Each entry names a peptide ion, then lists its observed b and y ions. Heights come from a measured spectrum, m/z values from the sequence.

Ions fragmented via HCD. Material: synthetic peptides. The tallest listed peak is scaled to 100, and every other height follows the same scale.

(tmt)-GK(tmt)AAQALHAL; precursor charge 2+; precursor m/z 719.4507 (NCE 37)
203.139	2	y2
340.198	34	y3
453.282	3	y4
457.795	35	b5++
493.313	99	b6++
524.319	2	y5
549.855	100	b7++
618.385	60	b8++
644.450	5	b2
653.903	19	b9++
715.487	6	b3
786.524	7	b4
914.582	16	b5
985.620	30	b6
1098.703	31	b7

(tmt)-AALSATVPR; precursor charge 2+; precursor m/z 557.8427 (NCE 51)
175.119	67	y1
272.172	60	y2
301.207	73	b1
371.240	11	y3
372.244	94	b2
472.288	6	y4
485.328	70	b3
543.325	5	y5
572.361	100	b4
630.357	7	y6
643.398	43	b5
743.441	3	y7
744.445	11	b6
814.478	3	y8

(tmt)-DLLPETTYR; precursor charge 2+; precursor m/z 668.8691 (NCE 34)
175.119	46	y1
338.182	7	y2
345.197	59	b1
383.690	1	y6++
439.230	3	y3
458.281	51	b2
540.278	38	y4
571.365	100	b3
766.373	51	y6
797.461	25	b5
879.457	13	y7
898.508	9	b6
992.541	26	y8
999.556	9	b7
1162.619	4	b8

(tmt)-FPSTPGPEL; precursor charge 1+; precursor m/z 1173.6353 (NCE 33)
377.239	77	b1
415.219	9	y4
512.271	100	y5
561.323	27	b3
613.319	22	y6
662.371	79	b4
797.404	28	y8
816.445	12	b6
1042.541	11	b8

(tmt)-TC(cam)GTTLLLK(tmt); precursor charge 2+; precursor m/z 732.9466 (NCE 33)
331.218	43	b1
376.276	100	y1
489.360	63	y2
491.249	21	b2
548.270	14	b3
602.444	53	y3
649.318	25	b4
715.528	29	y4
750.365	45	b5
816.576	27	y5
863.449	73	b6
917.623	10	y6
974.645	28	y7
976.534	92	b7
1089.618	59	b8
1134.675	44	y8

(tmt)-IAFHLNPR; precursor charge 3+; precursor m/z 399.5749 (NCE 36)
175.119	21	y1
272.172	23	y2
318.682	8	y5++
343.254	39	b1
349.713	4	b4++
386.215	23	y3
414.291	100	b2
499.299	65	y4
561.360	76	b3
636.358	13	y5
698.419	5	b4
783.426	3	y6
854.463	6	y7

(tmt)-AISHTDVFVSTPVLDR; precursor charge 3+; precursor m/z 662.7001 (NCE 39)
175.119	19	y1
290.146	1	y2
300.179	2	y5++
301.207	4	b1
319.695	14	b4++
370.219	11	b5++
403.230	2	y3
414.291	6	b2
427.732	100	b6++
477.266	20	b7++
501.323	18	b3
550.801	5	b8++
599.351	14	y5
638.382	6	b4
700.399	4	y6
743.388	1	y13++
787.431	23	y7
792.435	3	b13++
854.457	4	b6
886.499	16	y8
906.491	2	b15++
953.525	1	b7
1033.568	12	y9
1132.636	4	y10
1247.663	3	y11